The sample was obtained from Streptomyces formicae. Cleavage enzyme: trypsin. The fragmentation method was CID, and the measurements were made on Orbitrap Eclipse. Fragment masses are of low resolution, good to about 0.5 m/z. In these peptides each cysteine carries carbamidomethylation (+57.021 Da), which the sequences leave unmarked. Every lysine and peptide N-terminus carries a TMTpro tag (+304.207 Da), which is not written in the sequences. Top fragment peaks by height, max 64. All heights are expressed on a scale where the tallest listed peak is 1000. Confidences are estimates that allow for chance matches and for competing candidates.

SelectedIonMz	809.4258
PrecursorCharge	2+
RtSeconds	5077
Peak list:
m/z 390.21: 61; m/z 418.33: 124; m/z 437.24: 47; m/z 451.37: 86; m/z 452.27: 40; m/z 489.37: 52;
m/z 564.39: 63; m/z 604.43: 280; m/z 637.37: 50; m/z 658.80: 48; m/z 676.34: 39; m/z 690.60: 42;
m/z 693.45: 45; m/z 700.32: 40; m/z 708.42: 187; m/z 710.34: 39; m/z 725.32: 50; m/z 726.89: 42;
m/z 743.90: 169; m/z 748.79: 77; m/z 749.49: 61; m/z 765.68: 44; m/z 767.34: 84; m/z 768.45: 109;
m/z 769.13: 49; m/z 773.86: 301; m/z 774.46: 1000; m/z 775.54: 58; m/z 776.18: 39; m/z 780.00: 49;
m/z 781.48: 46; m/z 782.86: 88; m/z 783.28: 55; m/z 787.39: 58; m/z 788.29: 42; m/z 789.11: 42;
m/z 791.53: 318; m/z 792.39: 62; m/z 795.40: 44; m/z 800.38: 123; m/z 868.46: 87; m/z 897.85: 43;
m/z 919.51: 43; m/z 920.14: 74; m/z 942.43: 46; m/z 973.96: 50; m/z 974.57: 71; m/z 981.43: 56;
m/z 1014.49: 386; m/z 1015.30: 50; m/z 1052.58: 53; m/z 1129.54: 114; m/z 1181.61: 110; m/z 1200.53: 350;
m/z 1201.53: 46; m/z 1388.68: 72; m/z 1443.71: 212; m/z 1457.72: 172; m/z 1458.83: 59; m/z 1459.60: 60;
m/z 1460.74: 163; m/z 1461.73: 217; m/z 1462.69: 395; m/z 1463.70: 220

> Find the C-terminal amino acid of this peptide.
Arginine (R).

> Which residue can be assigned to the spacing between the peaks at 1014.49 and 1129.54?
The gap is 115.05, which matches aspartate (D), residue mass 115.03.

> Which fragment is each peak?
437.24 is y3+, 637.37 is y5+, 1014.49 is y8+, 1129.54 is y9+, 1200.53 is y10+, 418.33 is b1+, 489.37 is b2+, 604.43 is b3+, 767.34 is b4+, 868.46 is b5+, 981.43 is b6+, 1052.58 is b7+, 1181.61 is b8+, 1443.71 is b10+, 749.49 is b4-H2O+, 390.21 is a1+, 800.38 is p-H2O++, 1015.30 is y8+ iso1, 1201.53 is y10+ iso1

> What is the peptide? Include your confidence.
IADYTLAEFDR [99%]

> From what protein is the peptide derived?
3-oxoacyl-[acyl-carrier protein] reductase (KY5_0938c, A0A291Q384), residues 111 to 121.